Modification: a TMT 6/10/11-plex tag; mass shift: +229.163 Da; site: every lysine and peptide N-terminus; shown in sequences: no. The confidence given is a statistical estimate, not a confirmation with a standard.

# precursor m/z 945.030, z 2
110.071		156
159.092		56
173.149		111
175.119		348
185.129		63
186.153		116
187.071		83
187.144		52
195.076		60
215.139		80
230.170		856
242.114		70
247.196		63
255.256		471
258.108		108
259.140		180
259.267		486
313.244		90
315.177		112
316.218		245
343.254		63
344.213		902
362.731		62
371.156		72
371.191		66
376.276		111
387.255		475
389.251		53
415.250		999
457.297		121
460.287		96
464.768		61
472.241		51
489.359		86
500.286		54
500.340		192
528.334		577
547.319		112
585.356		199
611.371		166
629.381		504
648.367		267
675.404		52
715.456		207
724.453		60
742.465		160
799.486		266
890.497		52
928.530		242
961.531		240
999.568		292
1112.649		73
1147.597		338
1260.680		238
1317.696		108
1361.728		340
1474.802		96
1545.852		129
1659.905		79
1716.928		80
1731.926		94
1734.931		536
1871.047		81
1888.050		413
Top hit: NAITIGEALETSALTR, confident, 99%
Chemical formula: C78[13C]4H142N21[15N]O28; Share of listed intensity explained: 67%; Cleavages seen: 14 of 15; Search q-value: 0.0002; Organism: Pisum sativum; Measured neutral mass: 1888.045 Da; Stretches of unproven order: L14-T15
Annotation: y1 175.119, internal AI 185.129, internal GE 187.071, internal IT-CO 187.144, internal IT 215.139, tag ion 230.170, internal GEA 258.108, y2-NH3 259.140, a1 316.218, b1 344.213, internal IGEA 371.191, a2 387.255, y3 389.251, b2 415.250, y4 460.287, a3 500.340, b3 528.334, y5 547.319, b4-H2O 611.371, b4 629.381, y6 648.367, b5-H2O 724.453, b5 742.465, b6 799.486, y8 890.497, b7 928.530, y9 961.531, b8 999.568, b9 1112.649, y11 1147.597, y12 1260.680, y13 1361.728, y14 1474.802, y15 1545.852

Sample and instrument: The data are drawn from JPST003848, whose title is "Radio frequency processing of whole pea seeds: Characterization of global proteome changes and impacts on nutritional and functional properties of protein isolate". Organism of origin: Lathyrus oleraceus subsp. oleraceus. Experimental condition: material: seed protein isolate. Digestion protease: trypsin. The instrument in this experiment was Q Exactive.